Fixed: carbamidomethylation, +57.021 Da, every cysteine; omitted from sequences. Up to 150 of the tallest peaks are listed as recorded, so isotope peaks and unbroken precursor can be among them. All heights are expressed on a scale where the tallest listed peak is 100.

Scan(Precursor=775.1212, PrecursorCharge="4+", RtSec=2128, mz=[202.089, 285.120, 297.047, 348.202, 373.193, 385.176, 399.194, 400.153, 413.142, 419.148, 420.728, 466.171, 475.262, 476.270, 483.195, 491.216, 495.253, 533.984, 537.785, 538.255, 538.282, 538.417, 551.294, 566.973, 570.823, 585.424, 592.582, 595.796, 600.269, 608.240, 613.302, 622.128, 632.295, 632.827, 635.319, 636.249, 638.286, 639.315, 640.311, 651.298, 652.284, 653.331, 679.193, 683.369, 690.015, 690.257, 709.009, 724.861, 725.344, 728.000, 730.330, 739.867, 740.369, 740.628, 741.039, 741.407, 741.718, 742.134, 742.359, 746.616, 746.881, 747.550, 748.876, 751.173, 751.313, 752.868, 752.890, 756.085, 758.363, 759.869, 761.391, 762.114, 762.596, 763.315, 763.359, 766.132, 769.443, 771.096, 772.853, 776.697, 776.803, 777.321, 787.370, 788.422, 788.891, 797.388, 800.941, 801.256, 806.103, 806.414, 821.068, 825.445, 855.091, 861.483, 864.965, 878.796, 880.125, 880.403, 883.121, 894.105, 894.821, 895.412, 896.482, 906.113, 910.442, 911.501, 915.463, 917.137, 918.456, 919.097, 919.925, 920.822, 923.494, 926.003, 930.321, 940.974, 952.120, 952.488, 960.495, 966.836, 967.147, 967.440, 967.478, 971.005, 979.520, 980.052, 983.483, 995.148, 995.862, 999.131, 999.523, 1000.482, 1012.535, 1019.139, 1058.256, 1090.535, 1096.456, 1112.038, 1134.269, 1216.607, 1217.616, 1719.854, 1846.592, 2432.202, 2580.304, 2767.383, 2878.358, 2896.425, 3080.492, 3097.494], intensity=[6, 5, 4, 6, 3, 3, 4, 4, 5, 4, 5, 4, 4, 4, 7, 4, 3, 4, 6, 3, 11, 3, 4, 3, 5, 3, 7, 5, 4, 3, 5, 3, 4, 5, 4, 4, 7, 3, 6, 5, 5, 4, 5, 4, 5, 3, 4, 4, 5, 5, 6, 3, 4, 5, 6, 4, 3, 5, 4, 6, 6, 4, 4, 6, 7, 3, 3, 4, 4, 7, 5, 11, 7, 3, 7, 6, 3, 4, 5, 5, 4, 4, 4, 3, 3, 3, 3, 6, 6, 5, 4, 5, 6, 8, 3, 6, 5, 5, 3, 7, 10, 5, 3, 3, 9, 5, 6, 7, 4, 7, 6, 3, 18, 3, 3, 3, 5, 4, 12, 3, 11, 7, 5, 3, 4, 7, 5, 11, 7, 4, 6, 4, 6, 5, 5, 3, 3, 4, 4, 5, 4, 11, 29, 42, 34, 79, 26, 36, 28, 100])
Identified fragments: {"400.153": "b(4)-H2O+", "537.785": "y(9)++", "739.867": "b(13)++", "740.369": "b(13)++ 13C", "746.616": "y(26)++++", "752.868": "y(13)++", "797.388": "b(14)++", "894.105": "y(23)+++", "910.442": "y(16)++", "995.148": "y(26)+++", "1216.607": "y(21)++", "2432.202": "y(21)+", "2767.383": "y(24)+", "2878.358": "y(25)-H2O+", "2896.425": "y(25)+"}
Proposed peptide: NSESTFPLHQHTVDSLDDERPSIETSR
Confidence in the match: 0.90
Formula: C129H201N39O50
Calculated mass: 3096.4384 Da
Precursor mass error: +5.6 ppm
Matched intensity: 22%
Residues the ladder does not order: T5-F6, P7-H11, T12-V13, S15-D18, E19-R27

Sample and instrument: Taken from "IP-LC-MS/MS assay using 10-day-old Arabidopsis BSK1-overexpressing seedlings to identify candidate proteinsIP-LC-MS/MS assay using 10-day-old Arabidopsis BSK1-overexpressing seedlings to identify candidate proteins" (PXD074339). The sample comes from Arabidopsis thaliana. Protease used: trypsin. Tandem mass spectra were obtained on timsTOF Pro by means of CID fragmentation.